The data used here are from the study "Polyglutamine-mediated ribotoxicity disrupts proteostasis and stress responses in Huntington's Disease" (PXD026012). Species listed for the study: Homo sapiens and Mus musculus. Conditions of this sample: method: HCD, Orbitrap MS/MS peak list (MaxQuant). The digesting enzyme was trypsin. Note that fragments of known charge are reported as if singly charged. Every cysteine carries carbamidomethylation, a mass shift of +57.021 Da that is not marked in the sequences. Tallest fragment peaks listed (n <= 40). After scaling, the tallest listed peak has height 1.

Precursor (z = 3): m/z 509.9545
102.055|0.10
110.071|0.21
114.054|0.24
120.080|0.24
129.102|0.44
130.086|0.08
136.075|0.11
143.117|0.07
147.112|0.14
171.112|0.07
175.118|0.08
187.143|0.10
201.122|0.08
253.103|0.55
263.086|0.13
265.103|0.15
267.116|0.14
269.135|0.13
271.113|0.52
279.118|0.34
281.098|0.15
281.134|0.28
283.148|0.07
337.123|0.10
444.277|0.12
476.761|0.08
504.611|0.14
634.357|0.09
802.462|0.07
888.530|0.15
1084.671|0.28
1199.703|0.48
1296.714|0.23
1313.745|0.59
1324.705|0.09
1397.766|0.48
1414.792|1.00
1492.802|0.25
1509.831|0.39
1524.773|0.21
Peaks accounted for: E immonium = 102.055 | b1 = 114.054 | y1-18 = 129.102 | y1-17 = 130.086 | y1 = 147.112 | y9 = 1084.671 | y10 = 1199.703 | y11-17 = 1296.714 | y11 = 1313.745 | y12-17 = 1397.766 | y12 = 1414.792
Sequence: (ac)-ATNDAVLKRLEQK (strong, 90%)
Mods: acetylation on the N-terminus | Chemical formula: C65H114N20O22 | Calculated mass: 1526.8417 Da | Precursor mass error: +0.0 ppm | Intensity explained: 44% | Backbone bonds with an ion: 5 of 12 | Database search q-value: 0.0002 | Taxon: Mus musculus